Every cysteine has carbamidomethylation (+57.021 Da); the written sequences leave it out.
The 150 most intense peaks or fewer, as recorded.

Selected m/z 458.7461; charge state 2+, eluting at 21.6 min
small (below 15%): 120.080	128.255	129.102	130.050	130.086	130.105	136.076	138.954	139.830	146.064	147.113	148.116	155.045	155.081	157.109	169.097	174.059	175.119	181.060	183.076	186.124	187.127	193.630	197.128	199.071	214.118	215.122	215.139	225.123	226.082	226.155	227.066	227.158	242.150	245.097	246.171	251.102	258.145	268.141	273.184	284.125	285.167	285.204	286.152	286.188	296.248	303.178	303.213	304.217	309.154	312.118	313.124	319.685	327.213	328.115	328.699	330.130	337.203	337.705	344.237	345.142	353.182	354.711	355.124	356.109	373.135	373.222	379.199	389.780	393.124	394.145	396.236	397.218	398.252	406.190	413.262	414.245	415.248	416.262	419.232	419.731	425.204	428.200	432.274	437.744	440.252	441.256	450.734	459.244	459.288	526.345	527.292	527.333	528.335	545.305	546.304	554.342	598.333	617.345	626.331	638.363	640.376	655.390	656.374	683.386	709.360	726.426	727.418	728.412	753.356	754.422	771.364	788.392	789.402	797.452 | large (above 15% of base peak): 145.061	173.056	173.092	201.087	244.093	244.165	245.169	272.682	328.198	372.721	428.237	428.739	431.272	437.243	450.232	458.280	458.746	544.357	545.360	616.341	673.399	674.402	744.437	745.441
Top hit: (carb)-EAEIQRK, 0.90
Modifications: carbamylation on the N-terminus
Elemental formula: C37H65N13O14
Calculated monoisotopic mass: 915.4774 Da
Error: +0.3 ppm
Matched intensity: 61%
Cleavages seen: 6 of 6
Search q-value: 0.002
Protein: Eukaryotic translation initiation factor 3 subunit A (LOC113502878, A0A7E5WI27)
Neutral mass: 915.478 Da
Stretches of unproven order: none
Fragment annotation: y1-H2O = 129.10; y1-NH3 = 130.09; y1-H2O isotope = 130.11; a1 = 145.06; a1 isotope = 146.06; y1 = 147.11; y1 isotope = 148.12; b1 = 173.06; internal-AE-CO = 173.09; b1 isotope = 174.06; internal-AE-H2O = 183.08; internal-AE = 201.09; b2-H2O = 226.08; internal-IQ = 242.15; b2 = 244.09; b2 isotope = 245.10; y4++ = 272.68; y4++ isotope = 273.18; internal-QR = 285.17; y2-H2O = 285.20; y2-NH3 = 286.19; y2 = 303.21; y2 isotope = 304.22; y5-H2O++ = 328.20; y5-H2O++ isotope = 328.70; y5++ = 337.20; y5++ isotope = 337.71; a3 = 345.14; b3-H2O = 355.12; y6++ = 372.72; b3 = 373.14; y6++ isotope = 373.22; internal-IQR = 398.25; y3-H2O = 413.26; y3-NH3 = 414.25; y3-NH3 isotope = 415.25; y3 = 431.27; y3 isotope = 432.27; prec-NH3++ = 450.23; prec-NH3++ isotope = 450.73; prec++ = 458.75; prec++ isotope = 459.24; y4-H2O = 526.35; internal-EIQR = 527.29; y4-NH3 = 527.33; y4-NH3 isotope = 528.34; y4 = 544.36; y4 isotope = 545.36; y5-H2O = 655.39; y5-NH3 = 656.37; y5 = 673.40; y5 isotope = 674.40; y6-H2O = 726.43; y6 = 744.44; y6 isotope = 745.44; b6-NH3 = 753.36

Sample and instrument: Material from Trichoplusia ni was analysed. Sample details: strain: High Five cells; material: purified recombinant human UBR4/KCMF1/CALM1 complex with copurified insect proteins; extract: HisTrap affinity and size-exclusion purification. Peptides were generated by digestion with trypsin. The spectra come from Orbitrap Exploris 480, and fragmentation was by HCD.